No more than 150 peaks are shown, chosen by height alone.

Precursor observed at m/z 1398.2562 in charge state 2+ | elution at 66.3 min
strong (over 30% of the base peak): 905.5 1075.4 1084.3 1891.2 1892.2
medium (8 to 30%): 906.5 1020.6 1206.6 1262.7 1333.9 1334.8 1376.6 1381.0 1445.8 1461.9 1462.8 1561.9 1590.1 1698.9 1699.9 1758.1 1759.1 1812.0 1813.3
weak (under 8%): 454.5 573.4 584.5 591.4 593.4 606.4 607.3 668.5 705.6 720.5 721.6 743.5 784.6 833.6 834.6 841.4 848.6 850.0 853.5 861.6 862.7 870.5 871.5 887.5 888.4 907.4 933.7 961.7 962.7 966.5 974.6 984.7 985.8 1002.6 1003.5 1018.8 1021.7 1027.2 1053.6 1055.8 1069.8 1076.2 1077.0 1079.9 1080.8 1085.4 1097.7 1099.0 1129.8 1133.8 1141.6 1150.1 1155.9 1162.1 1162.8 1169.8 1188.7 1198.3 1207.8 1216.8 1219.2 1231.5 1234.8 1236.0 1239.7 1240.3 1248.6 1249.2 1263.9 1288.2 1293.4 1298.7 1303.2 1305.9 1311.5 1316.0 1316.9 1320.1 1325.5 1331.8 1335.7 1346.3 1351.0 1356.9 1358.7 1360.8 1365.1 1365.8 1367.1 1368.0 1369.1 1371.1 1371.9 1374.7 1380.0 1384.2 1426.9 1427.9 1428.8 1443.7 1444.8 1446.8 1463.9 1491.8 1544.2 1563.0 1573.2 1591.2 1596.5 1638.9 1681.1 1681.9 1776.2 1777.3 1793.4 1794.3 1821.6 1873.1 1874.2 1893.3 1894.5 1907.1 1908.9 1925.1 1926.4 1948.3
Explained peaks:
- y5, 591.4
- b9, 871.5
- y8-H2O, 887.5
- y8, 905.5
- y8 M+1, 906.5
- b10, 984.7
- b10 M+1, 985.8
- y9-H2O, 1002.6
- y9-NH3, 1003.5
- y9, 1020.6
- y9 M+1, 1021.7
- y17 2+, 1027.2
- y18 2+, 1055.8
- y19-H2O 2+, 1075.4
- y19 2+, 1084.3
- b11, 1097.7
- y10, 1206.6
- b12, 1234.8
- b12 M+1, 1236.0
- a13, 1305.9
- b13-NH3, 1316.9
- b13, 1333.9
- y11, 1334.8
- y11 M+1, 1335.7
- y12-H2O, 1444.8
- y12-NH3, 1445.8
- y12-NH3 M+1, 1446.8
- b14, 1461.9
- y12, 1462.8
- y12 M+1, 1463.9
- y13, 1561.9
- y13 M+1, 1563.0
- b15, 1590.1
- b15 M+1, 1591.2
- y14-H2O, 1681.1
- y14, 1698.9
- y14 M+1, 1699.9
- b16-H2O, 1758.1
- b16, 1776.2
- b16 M+1, 1777.3
- y15, 1812.0
- b17-H2O, 1873.1
- b17, 1891.2
- b17 M+1, 1892.2
- y16, 1925.1
Rank 1: SLVTLDGGKLIHVQKWN[+0.9840]GQETTLTR
ID confidence: 0.99
Modifications: deamidation on N17 | Error: +0.0 ppm | Share of listed intensity explained: 73% | Backbone bonds with an ion: 13 of 24 | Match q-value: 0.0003 | Organism: Mus musculus

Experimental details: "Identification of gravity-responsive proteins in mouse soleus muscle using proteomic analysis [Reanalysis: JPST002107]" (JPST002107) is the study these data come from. Source organism: Mus musculus. The digestion used trypsin. Recorded with CID fragmentation (instrument: LTQ Orbitrap Elite). Fragment tolerance: 0.5 m/z.